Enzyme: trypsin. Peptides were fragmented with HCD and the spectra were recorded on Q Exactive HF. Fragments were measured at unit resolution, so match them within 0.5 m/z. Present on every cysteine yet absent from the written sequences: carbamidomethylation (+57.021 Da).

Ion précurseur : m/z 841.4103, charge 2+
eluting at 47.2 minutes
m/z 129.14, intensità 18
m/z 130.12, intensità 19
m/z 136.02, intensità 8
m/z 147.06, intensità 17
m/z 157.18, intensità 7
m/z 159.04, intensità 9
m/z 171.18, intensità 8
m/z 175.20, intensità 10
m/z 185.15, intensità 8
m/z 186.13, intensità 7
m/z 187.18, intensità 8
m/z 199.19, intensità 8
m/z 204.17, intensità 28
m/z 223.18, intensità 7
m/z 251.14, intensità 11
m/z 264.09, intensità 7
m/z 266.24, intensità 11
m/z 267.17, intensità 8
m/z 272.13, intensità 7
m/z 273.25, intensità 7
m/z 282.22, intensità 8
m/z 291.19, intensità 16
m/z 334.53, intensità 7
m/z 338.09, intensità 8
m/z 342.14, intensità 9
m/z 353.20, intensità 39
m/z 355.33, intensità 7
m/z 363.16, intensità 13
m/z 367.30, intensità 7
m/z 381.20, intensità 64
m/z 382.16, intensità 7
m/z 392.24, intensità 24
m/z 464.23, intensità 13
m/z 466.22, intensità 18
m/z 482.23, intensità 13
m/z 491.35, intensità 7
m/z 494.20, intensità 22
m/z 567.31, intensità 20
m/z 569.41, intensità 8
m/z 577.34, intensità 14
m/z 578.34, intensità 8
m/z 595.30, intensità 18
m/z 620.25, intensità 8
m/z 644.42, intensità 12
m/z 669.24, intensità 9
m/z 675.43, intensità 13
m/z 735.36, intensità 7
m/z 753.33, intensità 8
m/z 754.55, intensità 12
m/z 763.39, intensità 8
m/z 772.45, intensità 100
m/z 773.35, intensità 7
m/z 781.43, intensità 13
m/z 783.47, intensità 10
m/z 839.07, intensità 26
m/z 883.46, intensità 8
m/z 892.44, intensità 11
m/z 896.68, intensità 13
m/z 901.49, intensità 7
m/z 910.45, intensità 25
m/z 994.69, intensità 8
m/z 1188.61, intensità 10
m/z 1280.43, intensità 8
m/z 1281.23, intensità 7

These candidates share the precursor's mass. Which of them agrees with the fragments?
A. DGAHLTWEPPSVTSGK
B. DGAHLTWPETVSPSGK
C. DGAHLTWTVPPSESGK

A: DGAHLTWEPPSVTSGK.

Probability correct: 99%
Fragment matches: 147.06 y1, 204.17 y2, 291.19 y3, 392.24 y4, 491.35 y5, 578.34 y6, 675.43 y7, 772.45 y8, 901.49 y9, 1188.61 y11, 381.20 b4, 494.20 b5, 595.30 b6, 781.43 b7, 910.45 b8, 129.14 y1-H2O, 130.12 y1-NH3, 187.18 y2-NH3, 883.46 y9-H2O, 363.16 b4-H2O, 577.34 b6-H2O, 763.39 b7-H2O, 892.44 b8-H2O, 353.20 a4, 466.22 a5, 567.31 a6, 753.33 a7, 159.04 Imm-W, 382.16 b4 isotope, 773.35 y8 isotope